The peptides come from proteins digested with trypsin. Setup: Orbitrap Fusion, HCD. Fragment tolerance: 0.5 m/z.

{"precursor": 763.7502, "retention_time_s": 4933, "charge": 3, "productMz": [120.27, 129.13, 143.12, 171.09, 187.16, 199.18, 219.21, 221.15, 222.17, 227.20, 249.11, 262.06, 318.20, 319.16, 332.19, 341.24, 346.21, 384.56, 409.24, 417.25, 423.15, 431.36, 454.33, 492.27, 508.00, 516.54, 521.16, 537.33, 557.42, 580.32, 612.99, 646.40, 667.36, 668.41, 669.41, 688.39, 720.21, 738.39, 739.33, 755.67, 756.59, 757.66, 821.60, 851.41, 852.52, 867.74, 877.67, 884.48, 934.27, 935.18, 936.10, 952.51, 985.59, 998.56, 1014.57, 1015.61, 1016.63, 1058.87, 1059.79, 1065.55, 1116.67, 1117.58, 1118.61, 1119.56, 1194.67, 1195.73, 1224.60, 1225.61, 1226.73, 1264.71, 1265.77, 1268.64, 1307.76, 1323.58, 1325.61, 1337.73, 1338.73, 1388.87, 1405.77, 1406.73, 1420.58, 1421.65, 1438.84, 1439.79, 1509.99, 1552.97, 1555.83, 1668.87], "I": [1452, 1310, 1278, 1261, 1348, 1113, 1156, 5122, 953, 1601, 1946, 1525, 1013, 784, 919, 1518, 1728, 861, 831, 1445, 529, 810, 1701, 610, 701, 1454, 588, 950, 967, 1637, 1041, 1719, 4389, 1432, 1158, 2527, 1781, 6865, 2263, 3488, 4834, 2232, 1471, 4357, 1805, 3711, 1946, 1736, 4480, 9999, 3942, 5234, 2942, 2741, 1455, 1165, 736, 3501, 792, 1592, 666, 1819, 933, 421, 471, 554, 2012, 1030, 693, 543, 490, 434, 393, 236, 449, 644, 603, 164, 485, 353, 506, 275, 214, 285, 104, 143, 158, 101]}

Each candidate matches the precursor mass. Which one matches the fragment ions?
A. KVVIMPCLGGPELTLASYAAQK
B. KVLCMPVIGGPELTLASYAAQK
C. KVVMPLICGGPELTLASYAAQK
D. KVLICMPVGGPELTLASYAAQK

D, sequence KVLICMPVGGPELTLASYAAQK. Tally of matched b and y ions: 21 for A, 22 for B, 21 for C and 25 for D.

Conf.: confident
Peak annotations: 738.39 [y(7)]; 952.51 [y(9)]; 667.36 [y(6)]; 851.41 [y(8)]; 998.56 [b(10)]; 688.39 [b(6)]; 739.33 [y(7) iso1]; 1224.60 [b(12)]; 852.52 [y(8) iso1]; 720.21 [b(14)²⁺]; 884.48 [b(8)]; 346.21 [y(3)]; 646.40 [y(12)²⁺]; 454.33 [b(4)]; 580.32 [y(5)]; 1065.55 [y(10)]; 341.24 [b(3)]; 417.25 [y(4)]; 668.41 [y(6) iso1]; 129.13 [y(1)-H2O]; 171.09 [b(3)²⁺]; 612.99 [b(12)²⁺]; 1225.61 [b(12) iso1]; 557.42 [b(5)]; 1337.73 [b(13)]; 1338.73 [b(13) iso1]; 1405.77 [y(14)]; 1194.67 [y(11)]; 1406.73 [y(14) iso1]; 1438.84 [b(14)]